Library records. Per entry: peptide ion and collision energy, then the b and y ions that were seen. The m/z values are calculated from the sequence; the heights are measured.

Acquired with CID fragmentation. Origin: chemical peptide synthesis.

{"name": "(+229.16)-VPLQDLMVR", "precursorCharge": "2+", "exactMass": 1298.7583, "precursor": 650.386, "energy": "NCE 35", "moz": [329.239, 405.228, 486.271, 518.312, 539.375, 633.339, 667.434, 761.397, 782.461, 874.482, 895.545, 971.534, 1026.586, 1125.654], "y": [48.0, 1.0, 2.0, 65.0, 2.0, 3.0, 2.0, 2.0, 53.0, 1.0, 5.0, 100.0, 7.0, 6.0], "ion": ["b1", "y3", "y8++", "y4", "b3", "y5", "b4", "y6", "b5", "y7", "b6", "y8", "b7", "b8"]}

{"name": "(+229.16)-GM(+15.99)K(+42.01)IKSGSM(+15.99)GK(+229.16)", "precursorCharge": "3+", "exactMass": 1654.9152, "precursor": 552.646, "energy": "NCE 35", "moz": [217.152, 287.192, 290.670, 302.670, 334.186, 359.212, 362.697, 376.276, 406.213, 423.259, 433.297, 434.227, 466.775, 470.260, 495.286, 526.802, 538.802, 580.333, 604.333, 611.855, 612.320, 640.831, 667.365, 685.373, 717.417, 724.386, 811.418, 845.512, 932.544, 939.513, 989.565, 1076.597], "y": [1.0, 2.0, 5.0, 5.0, 11.0, 5.0, 12.0, 48.0, 24.0, 98.0, 100.0, 41.0, 72.0, 8.0, 62.0, 9.0, 62.0, 82.0, 11.0, 4.0, 44.0, 22.0, 57.0, 7.0, 25.0, 65.0, 74.0, 12.0, 7.0, 1.0, 5.0, 2.0], "ion": ["y2++", "b1", "y3++", "b3++", "y4++", "b4++", "y5++", "y1", "y6++", "b5++", "y2", "b2", "b6++", "y7++", "b7++", "y8++", "b8++", "y3", "b3", "y9++", "b9++", "b10++", "y4", "y10++", "b4", "y5", "y6", "b5", "b6", "y7", "b7", "b8"]}

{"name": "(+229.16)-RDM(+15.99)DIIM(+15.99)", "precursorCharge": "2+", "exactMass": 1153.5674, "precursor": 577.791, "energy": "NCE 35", "moz": [382.184, 438.726, 495.268, 501.298, 763.361, 989.529], "y": [71.4, 28.6, 100.0, 28.6, 14.3, 14.3], "ion": ["b4++", "b5++", "b6++", "b2", "b4", "b6"]}

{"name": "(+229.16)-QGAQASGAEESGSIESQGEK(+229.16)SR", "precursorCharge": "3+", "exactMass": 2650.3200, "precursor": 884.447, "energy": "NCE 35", "moz": [310.208, 358.229, 486.287, 510.785, 575.307, 614.346, 619.409, 685.383, 703.875, 747.391, 748.451, 772.415, 805.473, 811.913, 829.437, 876.434, 900.474, 940.463, 983.979, 1019.498, 1020.564, 1029.516, 1083.527, 1147.557, 1149.606, 1158.559, 1195.595, 1239.111, 1245.591, 1631.771], "y": [14.3, 28.6, 28.6, 85.7, 14.3, 57.1, 14.3, 28.6, 14.3, 100.0, 28.6, 28.6, 28.6, 28.6, 42.8, 28.6, 28.6, 28.6, 42.8, 42.8, 57.1, 42.8, 14.3, 71.4, 42.8, 42.8, 14.3, 42.8, 14.3, 28.6], "ion": ["y3++", "b1", "b3", "y7++", "y8++", "b4", "y3", "b5", "y11++", "y12++", "y4", "b6", "y5", "y13++", "b7", "y14++", "b8", "y16++", "y17++", "y18++", "y7", "b9", "y19++", "y21++", "y8", "b10", "b20++", "b21++", "b11", "b15"]}